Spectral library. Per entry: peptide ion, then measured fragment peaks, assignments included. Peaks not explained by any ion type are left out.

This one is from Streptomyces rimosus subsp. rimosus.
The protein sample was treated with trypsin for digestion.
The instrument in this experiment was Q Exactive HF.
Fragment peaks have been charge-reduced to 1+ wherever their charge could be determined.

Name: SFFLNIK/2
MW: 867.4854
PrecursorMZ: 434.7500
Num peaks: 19
84.08 5 immonium K-17
86.10 42 immonium L/I
87.06 13 immonium N
120.08 50 immonium F
129.10 6 y1-18
130.09 3 y1-17
147.11 8 y1
200.14 8 internal LN-28
207.11 100 a2
228.14 8 internal LN
233.17 8 internal FL-28
235.11 10 b2
260.20 7 y2
261.16 9 internal FL
357.21 4 y3-17
374.24 10 y3
375.20 24 internal FLN
487.33 10 y4
634.39 27 y5
Estimated confidence: 0.99

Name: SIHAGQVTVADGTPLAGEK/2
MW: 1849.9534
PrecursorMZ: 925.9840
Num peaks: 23
129.10 12 y1-18
147.11 14 y1
173.13 36 a2
201.12 25 b2
209.10 19 internal HA
320.17 19 b3-18
333.18 17 y3
338.18 68 b3
404.22 21 y4
409.22 29 b4
517.30 20 y5
594.30 26 b6
614.35 65 y6
693.37 29 b7
772.42 35 y8
887.45 15 y9
958.49 29 y10
1158.60 34 y12
1257.67 19 y13
1442.75 45 y15
1513.79 32 y16
1650.85 61 y17
1850.97 100 prec
Estimated confidence: 0.99